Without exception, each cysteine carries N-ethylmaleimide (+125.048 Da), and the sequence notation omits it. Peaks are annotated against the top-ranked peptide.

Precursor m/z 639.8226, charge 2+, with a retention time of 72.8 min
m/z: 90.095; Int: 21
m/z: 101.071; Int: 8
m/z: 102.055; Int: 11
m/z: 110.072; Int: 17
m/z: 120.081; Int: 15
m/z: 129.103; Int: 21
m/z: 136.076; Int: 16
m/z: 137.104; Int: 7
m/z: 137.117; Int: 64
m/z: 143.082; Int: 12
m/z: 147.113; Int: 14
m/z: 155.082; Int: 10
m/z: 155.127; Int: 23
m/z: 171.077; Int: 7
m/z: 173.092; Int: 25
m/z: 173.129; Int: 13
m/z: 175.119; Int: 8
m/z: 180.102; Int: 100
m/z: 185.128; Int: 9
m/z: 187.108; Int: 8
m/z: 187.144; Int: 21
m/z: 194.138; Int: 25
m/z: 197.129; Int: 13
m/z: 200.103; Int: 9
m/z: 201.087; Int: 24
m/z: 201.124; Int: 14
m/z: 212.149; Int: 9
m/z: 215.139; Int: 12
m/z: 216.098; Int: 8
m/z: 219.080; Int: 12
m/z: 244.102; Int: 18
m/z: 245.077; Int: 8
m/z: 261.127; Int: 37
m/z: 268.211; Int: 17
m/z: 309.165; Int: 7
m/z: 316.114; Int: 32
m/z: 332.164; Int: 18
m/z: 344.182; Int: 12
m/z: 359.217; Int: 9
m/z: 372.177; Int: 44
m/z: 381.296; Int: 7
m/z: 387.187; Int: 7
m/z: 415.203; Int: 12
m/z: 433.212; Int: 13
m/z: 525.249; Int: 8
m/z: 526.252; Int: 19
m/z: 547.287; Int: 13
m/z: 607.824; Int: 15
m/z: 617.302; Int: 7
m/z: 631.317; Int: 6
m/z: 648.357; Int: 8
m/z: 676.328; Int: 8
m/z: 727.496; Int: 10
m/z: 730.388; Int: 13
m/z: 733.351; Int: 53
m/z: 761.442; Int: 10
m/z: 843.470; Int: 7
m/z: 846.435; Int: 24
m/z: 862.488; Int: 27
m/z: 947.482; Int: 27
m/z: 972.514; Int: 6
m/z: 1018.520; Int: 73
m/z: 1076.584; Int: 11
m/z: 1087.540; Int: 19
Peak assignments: imm(E) (102.055); imm(F) (120.081); y1 (185.128); b2-CH4SO (197.129); b2 (261.127); b3 (332.164); b4-H2O (415.203); b4 (433.212); y5 (547.287); p-CH4SO 2+ (607.824); y6 (676.328); y7 (733.351); y8 (846.435); y9 (947.482); y10 (1018.520)
Matches:
#1 IM(+15.99)ATLGEGTFGR(+10.01) | 0.99
Modifications: oxidation on M2 and a heavy SILAC label on R12
Calculated monoisotopic mass: 1277.6313 Da
Precursor error: -0.5 ppm
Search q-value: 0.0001

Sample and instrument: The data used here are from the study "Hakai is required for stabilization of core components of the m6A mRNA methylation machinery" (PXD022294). This one is from Drosophila melanogaster. The sample was digested using trypsin. Data were collected with HCD fragmentation on Q Exactive Plus.